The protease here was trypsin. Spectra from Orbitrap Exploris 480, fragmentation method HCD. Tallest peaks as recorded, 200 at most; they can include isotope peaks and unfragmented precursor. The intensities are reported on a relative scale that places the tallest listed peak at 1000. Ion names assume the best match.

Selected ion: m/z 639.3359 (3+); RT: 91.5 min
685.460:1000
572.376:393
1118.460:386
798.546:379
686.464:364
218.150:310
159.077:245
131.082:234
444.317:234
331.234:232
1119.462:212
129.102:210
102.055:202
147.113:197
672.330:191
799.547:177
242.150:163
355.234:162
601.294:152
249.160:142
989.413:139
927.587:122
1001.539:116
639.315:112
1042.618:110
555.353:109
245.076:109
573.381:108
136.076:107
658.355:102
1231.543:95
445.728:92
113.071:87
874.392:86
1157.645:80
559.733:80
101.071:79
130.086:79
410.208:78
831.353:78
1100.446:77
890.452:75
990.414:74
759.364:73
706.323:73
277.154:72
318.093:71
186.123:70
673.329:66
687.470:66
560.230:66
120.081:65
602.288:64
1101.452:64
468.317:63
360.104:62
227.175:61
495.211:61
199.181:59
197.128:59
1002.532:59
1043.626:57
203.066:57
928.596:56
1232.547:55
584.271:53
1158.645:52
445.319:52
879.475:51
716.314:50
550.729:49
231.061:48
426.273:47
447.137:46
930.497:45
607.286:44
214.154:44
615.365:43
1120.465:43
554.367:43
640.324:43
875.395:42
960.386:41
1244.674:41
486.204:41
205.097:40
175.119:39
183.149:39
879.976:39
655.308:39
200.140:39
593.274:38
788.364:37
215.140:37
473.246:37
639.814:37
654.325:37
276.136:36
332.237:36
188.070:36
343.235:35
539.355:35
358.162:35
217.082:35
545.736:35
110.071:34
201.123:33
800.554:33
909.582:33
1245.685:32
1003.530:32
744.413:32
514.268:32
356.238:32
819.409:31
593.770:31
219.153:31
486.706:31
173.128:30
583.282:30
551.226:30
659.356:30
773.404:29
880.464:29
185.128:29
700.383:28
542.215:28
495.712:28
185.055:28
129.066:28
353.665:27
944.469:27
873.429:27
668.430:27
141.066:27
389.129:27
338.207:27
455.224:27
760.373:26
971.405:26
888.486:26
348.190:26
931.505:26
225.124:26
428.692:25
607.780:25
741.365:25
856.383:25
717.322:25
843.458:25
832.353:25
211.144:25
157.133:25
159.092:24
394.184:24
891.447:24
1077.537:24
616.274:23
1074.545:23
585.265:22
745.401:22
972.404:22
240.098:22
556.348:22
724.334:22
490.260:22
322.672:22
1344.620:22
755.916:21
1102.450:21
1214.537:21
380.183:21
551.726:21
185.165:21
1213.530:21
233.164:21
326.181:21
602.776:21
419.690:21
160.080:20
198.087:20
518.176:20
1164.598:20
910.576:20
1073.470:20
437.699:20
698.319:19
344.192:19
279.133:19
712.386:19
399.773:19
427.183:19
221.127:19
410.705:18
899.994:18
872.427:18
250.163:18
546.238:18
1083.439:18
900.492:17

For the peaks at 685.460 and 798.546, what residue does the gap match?
Spacing 113.086 -> leucine or isoleucine (L/I), residue mass 113.084.

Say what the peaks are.
mz,ion
147.113,y(1) +K
218.150,y(2) +A
331.234,y(3) +L
444.317,y(4) +I
572.376,y(5) +Q
685.460,y(6) +L
343.235,y(6)^2
798.546,y(7) +I
399.773,y(7)^2
927.587,y(8) +E
1042.618,y(9) +D
1157.645,y(10) +D
1244.674,y(11) +S
658.355,y(12)^2 +A
879.475,y(16)^2
159.077,b(2) +GT
344.192,b(4) +GK
601.294,b(6) +EQ
672.330,b(7) +A
759.364,b(8) +S
380.183,b(8)^2
874.392,b(9) +D
437.699,b(9)^2
989.413,b(10) +D
495.211,b(10)^2
1118.460,b(11) +E
559.733,b(11)^2
1231.543,b(12) +I
616.274,b(12)^2
1344.620,b(13) +L
129.102,y(1)-H2O
130.086,y(1)-NH3
200.140,y(2)-H2O
201.123,y(2)-NH3
555.353,y(5)-NH3
668.430,y(6)-NH3
909.582,y(8)-H2O
141.066,b(2)-H2O
198.087,b(3)-H2O
326.181,b(4)-H2O
455.224,b(5)-H2O
583.282,b(6)-H2O
584.271,b(6)-NH3
654.325,b(7)-H2O
655.308,b(7)-NH3
856.383,b(9)-H2O
428.692,b(9)-H2O^2
971.405,b(10)-H2O
486.204,b(10)-H2O^2
1100.446,b(11)-H2O
550.729,b(11)-H2O^2
1213.530,b(12)-H2O
131.082,a(2)
157.133,internal LA-CO
185.055,internal SD-H2O
185.128,internal LA
186.123,internal GK
199.181,internal IL-CO
203.066,internal SD
214.154,internal LQ-CO
217.082,internal DE-CO
227.175,internal IL
231.061,internal DD
242.150,internal LQ
245.076,internal DE
318.093,internal SDD
355.234,internal ILQ
358.162,internal DEI
360.104,internal DDE
389.129,internal ASDD
426.273,internal QILA
447.137,internal SDDE
468.317,internal ILQI
101.071,immonium Q
102.055,immonium E
160.080,b(2) iso1
219.153,y(2) iso1
332.237,y(3) iso1
356.238,internal ILQ iso1
445.319,y(4) iso1
486.706,b(10)-H2O^2 iso1
495.712,b(10)^2 iso1
551.226,b(11)-H2O^2 iso1
551.726,b(11)-H2O^2 iso2
560.230,b(11)^2 iso1
573.381,y(5) iso1
673.329,b(7) iso1
686.464,y(6) iso1
687.470,y(6) iso2
760.373,b(8) iso1
799.547,y(7) iso1
800.554,y(7) iso2
875.395,b(9) iso1
879.976,y(16)^2 iso1
928.596,y(8) iso1
972.404,b(10)-H2O iso1
990.414,b(10) iso1
1043.626,y(9) iso1
1101.452,b(11)-H2O iso1
1102.450,b(11)-H2O iso2
1119.462,b(11) iso1
1120.465,b(11) iso2
1158.645,y(10) iso1
1214.537,b(12)-H2O iso1
1232.547,b(12) iso1
1245.685,y(11) iso1

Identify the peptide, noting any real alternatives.
GTGKEQASDDEILQILAK [very strong]

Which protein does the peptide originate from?
GatB/Yqey family protein (RL3410, Q1MDS9, Rhizobium johnstonii), residues 41 to 58 (shared; other genes: 9).

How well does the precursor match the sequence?
Calculation gives m/z 639.3372, hence an error of -2.1 ppm.